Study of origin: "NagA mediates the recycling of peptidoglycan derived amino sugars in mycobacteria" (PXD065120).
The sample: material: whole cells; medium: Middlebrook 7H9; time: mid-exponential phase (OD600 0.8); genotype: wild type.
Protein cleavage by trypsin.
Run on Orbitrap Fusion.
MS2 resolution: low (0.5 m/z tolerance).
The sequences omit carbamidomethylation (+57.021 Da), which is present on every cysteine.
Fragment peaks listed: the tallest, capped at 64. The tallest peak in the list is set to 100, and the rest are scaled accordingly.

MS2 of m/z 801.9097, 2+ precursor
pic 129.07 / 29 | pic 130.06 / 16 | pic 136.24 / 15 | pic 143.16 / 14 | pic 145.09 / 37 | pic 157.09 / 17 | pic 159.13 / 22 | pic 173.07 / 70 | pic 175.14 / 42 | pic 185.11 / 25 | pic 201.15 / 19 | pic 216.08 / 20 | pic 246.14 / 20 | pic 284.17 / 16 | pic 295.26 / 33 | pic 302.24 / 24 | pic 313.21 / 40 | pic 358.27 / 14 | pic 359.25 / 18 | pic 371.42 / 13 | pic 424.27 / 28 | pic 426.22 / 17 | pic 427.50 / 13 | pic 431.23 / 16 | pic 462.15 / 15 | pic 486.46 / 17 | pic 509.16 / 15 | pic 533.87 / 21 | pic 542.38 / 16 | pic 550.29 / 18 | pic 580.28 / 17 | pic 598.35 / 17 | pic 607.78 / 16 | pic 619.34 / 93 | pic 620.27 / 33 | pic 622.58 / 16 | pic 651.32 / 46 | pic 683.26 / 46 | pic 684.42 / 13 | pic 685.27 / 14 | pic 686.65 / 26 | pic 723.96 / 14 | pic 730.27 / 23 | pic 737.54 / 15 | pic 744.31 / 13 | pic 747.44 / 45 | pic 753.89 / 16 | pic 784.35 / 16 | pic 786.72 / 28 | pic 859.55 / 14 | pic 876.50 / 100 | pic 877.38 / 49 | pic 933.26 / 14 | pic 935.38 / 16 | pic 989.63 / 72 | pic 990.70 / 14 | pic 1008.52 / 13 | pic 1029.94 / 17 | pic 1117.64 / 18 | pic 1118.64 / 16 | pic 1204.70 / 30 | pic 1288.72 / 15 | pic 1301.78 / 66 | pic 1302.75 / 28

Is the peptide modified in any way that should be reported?
No.

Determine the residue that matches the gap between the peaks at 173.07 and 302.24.
That is a gap of 129.17, so it matches glutamate (E) (residue mass 129.04).

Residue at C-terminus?
Residue: arginine (R).

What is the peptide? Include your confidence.
TAEPSQIEQPYLAR
Match probability: 99%
Next best: none close

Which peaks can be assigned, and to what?
136.24 immonium Y
145.09 a2
157.09 y1-H2O
173.07 b2
175.14 y1
246.14 y2
284.17 b3-H2O
302.24 b3
359.25 y3
619.34 y5
620.27 y5 iso1
651.32 y11++
747.44 y6
876.50 y7
877.38 y7 iso1
989.63 y8
990.70 y8 iso1
1117.64 y9
1204.70 y10
1301.78 y11
1302.75 y11 iso1

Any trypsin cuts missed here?
No site was missed.

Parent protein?
Long-chain-fatty-acid--CoA ligase FadD13 (MSMEI_0128, I7G2I8), residues 11 to 24 (shared; other genes: 1).

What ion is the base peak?
Peak at m/z 876.50, assigned y7: the last 7 residues (EQPYLAR), charge 1+.

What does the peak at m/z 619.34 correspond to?
That peak, m/z 619.34, is y5: the last 5 residues (PYLAR), charge 1+.